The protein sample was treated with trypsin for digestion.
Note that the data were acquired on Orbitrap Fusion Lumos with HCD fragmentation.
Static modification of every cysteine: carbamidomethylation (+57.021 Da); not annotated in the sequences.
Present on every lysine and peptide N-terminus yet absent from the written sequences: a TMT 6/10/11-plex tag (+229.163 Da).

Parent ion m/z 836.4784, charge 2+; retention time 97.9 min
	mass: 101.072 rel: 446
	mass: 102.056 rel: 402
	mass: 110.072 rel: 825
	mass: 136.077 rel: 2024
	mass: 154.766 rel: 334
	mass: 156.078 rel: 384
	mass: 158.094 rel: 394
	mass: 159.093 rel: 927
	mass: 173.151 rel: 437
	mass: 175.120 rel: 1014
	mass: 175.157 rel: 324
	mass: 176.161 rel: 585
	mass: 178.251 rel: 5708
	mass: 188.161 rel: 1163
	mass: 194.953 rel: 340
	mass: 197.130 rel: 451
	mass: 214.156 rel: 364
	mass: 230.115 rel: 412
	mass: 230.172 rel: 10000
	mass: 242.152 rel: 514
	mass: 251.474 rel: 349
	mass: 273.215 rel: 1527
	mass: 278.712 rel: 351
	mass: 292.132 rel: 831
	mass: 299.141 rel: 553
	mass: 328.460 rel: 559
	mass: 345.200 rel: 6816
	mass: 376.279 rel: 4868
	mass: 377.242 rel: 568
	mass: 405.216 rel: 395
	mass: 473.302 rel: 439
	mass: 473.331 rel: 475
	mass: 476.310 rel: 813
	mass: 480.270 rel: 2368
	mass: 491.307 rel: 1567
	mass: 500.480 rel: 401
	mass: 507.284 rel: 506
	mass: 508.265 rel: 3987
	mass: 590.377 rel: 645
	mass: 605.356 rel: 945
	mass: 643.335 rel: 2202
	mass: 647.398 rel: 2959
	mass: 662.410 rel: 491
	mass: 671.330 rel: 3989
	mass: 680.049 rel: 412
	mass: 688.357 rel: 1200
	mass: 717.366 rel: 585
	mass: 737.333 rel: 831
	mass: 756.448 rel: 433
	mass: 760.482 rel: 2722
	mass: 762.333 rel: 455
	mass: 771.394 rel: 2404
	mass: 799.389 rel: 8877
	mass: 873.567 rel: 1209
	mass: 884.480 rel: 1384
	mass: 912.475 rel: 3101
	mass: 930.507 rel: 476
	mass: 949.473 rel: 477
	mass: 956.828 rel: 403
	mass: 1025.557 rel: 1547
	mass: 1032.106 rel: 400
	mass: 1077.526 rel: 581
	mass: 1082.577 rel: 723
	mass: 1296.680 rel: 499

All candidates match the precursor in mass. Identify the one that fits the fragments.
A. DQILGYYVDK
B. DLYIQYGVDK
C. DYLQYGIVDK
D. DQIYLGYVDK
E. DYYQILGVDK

Candidate E.

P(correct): 0.99
Identified fragments:
230.172: intact tag
799.389: b4
345.200: b1
376.279: y1
671.330: b3
508.265: b2
912.475: b5
647.398: y4
760.482: y5
771.394: a4
480.270: a2
643.335: a3
136.077: imm(Y)
491.307: y2
1025.557: b6
884.480: a5
873.567: y6
292.132: YQ internal
1082.577: b7
590.377: y3
242.152: QI internal
1296.680: b9
101.072: imm(Q)
405.216: YQI internal
214.156: QI-CO internal